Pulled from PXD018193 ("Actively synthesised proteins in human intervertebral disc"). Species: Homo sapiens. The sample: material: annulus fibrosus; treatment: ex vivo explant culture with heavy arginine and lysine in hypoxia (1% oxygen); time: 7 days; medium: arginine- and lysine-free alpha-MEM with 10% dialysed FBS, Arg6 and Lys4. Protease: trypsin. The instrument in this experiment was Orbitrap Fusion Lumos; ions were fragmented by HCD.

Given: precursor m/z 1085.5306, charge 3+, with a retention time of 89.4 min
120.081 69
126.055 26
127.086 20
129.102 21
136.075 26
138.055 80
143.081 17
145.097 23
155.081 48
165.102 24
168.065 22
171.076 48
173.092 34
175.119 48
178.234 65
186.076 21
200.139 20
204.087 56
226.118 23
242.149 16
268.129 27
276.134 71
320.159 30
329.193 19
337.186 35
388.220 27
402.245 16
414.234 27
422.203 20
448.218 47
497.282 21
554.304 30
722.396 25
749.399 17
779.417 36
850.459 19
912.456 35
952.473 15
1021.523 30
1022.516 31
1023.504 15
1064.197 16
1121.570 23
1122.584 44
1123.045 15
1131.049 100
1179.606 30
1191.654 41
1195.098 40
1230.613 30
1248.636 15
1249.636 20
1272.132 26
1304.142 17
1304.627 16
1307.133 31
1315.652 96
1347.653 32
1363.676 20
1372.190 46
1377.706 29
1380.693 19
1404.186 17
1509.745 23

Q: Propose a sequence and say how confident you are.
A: TAFQISM[+15.9949]AKPRPNSAEESNGPIYAFENLR
Probability correct: 0.99

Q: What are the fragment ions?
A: imm. F (120.081), imm. Y (136.075), a2 (145.097), b2-H2O (155.081), b2 (173.092), y1 (175.119), b3 (320.159), y3 (402.245), b4 (448.218), y6 (749.399), y7 (912.456), precursor-CH4SO³⁺ (1064.197), y9 (1122.584), y20²⁺ (1131.049), y10 (1179.606), y21²⁺ (1195.098), y22²⁺ (1230.613), y23-CH4SO²⁺ (1272.132), y23²⁺ (1304.142), y24-CH4SO²⁺ (1315.652), y24²⁺ (1347.653), y12-NH3 (1363.676), y25-CH4SO²⁺ (1372.190), y12 (1380.693), y25²⁺ (1404.186), y13 (1509.745)

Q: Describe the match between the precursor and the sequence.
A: The calculated m/z comes out at 1085.5348, for an error of -3.9 ppm.